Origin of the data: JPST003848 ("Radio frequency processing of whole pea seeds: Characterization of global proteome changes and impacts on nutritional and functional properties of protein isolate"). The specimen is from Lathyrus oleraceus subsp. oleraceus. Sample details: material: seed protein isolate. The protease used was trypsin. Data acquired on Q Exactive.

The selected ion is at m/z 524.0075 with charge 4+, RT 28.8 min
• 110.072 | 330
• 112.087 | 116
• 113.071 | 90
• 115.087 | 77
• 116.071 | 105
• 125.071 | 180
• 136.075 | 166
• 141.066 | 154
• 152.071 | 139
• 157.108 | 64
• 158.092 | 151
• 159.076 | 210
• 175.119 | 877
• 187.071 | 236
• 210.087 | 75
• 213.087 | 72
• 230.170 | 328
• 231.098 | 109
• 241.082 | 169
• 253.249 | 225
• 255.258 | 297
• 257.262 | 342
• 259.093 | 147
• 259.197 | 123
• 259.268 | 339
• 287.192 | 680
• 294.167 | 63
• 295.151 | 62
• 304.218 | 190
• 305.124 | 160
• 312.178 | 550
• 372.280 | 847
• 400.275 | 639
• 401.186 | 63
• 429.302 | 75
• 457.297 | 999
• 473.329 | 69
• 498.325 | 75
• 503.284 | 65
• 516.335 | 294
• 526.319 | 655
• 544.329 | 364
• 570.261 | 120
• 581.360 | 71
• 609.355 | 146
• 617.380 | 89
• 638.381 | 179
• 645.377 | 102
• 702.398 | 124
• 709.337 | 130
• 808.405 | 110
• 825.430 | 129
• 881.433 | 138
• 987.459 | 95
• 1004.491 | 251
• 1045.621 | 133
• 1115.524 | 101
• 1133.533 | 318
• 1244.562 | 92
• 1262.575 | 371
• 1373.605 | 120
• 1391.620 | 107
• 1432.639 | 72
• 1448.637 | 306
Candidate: no reliable match
Neutral mass: 2092.001 Da